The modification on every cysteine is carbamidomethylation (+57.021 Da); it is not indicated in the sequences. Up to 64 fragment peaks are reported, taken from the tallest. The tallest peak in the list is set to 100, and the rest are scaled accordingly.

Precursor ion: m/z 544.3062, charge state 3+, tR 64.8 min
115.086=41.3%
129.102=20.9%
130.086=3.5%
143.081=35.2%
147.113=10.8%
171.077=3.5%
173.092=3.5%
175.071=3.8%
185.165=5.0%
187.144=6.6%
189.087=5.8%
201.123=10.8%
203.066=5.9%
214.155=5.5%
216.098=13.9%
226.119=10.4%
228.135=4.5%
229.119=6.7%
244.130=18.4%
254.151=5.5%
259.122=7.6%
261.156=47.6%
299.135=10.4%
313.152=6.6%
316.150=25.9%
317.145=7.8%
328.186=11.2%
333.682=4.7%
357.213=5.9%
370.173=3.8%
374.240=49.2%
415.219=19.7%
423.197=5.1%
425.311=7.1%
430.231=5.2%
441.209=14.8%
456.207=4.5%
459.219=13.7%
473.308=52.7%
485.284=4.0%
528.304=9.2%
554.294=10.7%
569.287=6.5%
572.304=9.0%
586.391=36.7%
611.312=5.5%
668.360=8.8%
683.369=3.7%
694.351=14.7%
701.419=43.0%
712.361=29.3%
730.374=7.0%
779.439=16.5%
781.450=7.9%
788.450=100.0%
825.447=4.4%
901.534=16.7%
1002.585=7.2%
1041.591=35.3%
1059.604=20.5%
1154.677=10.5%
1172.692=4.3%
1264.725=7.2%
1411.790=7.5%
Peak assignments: 147.113 y1, 261.156 y2, 374.240 y3, 473.308 y4, 586.391 y5, 701.419 y6, 788.450 y7, 901.534 y8, 1002.585 y9, 1059.604 y10, 1172.692 y11, 143.081 b2, 244.130 b3, 459.219 b5, 572.304 b6, 730.374 b8, 129.102 y1-H2O, 130.086 y1-NH3, 357.213 y3-NH3, 1041.591 y10-H2O, 1154.677 y11-H2O, 226.119 b3-H2O, 313.152 b4-H2O, 441.209 b5-H2O, 554.294 b6-H2O, 611.312 b7-H2O, 712.361 b8-H2O, 825.447 b9-H2O, 115.086 a2, 171.077 internal TS-H2O, 173.092 internal AT, 175.071 internal SD-CO, 189.087 internal TS, 201.123 internal LS, 203.066 internal SD, 216.098 internal SQ, 228.135 internal LN, 229.119 internal DI, 299.135 internal TSQ-H2O, 316.150 internal LSD, 317.145 internal TSQ, 328.186 internal DIV, 415.219 internal SDIV, 430.231 internal TSQI
Peptide call: AATSQIGTLSDIVLNK
Match probability: 99%
Modifications: none; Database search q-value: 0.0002; Residues the ladder does not order: S4-Q5

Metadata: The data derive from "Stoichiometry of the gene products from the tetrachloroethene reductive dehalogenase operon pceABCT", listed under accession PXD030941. Cleaved with trypsin. Analysis was carried out on Orbitrap Exploris 480.